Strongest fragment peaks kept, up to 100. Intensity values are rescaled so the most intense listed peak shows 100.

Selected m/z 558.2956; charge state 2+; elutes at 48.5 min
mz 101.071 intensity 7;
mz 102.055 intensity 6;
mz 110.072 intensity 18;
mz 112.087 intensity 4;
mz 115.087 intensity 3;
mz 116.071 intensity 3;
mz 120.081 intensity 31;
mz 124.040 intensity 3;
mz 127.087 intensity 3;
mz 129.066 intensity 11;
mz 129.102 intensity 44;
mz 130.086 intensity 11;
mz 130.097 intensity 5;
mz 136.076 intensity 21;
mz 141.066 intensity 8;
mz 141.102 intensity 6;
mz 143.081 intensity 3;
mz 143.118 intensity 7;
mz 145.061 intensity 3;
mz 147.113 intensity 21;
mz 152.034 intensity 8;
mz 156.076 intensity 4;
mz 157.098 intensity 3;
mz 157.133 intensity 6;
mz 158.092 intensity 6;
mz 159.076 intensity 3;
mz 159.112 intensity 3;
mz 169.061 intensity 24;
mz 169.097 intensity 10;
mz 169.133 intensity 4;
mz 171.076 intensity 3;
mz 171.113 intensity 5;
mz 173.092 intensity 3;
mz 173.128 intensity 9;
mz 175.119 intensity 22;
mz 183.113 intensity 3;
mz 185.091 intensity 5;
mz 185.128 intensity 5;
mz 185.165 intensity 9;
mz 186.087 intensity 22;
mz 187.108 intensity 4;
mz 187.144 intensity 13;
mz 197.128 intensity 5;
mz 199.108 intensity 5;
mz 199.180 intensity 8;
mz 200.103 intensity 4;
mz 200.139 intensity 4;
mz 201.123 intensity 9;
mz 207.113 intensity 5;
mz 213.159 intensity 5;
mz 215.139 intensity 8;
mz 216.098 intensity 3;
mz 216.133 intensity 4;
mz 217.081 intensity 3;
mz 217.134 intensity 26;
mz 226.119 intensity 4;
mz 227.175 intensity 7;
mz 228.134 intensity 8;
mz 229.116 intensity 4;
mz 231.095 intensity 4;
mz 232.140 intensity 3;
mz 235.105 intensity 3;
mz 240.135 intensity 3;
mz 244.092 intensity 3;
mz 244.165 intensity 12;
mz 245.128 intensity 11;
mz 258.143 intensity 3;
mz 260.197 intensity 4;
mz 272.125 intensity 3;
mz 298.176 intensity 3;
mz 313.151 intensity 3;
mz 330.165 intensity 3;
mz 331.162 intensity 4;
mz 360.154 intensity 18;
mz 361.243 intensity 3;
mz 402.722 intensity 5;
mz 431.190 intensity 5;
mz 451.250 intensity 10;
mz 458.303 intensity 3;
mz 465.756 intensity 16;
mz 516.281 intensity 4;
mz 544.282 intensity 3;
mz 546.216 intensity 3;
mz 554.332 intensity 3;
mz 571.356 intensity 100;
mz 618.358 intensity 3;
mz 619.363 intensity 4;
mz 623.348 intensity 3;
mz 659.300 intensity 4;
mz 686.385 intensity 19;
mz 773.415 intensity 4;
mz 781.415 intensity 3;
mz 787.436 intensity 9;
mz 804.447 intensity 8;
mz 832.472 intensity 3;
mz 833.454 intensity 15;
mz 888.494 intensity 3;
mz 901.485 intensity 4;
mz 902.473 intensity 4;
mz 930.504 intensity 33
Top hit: GQPFDPSIVR - 0.99
Modifications: none; Mass error: -0.4 ppm; Intensity explained: 38%; Backbone bonds with an ion: 5 of 9; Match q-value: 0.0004; From protein: Nuclear migration protein nudC (Dmel\CG31251, Q8IN95); Residues: 295-304; Neutral mass: 1114.577 Da; Order not shown by the fragments: G1-Q2, P6-V9
Annotated peaks:
y1: 175.119
y5: 571.356
y6: 686.385
y7: 833.454
y8: 930.504
y8^2: 465.756
b2: 186.087
y5-NH3: 554.332
b2-NH3: 169.061
a2: 158.092
internal PSI: 298.176
internal PFD: 360.154
imm Q: 101.071
imm R-NH3: 112.087
imm F: 120.081

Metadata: The analysed material came from Drosophila melanogaster. The enzyme used for digestion was trypsin. Peptides were fragmented with HCD and the spectra were recorded on Q Exactive.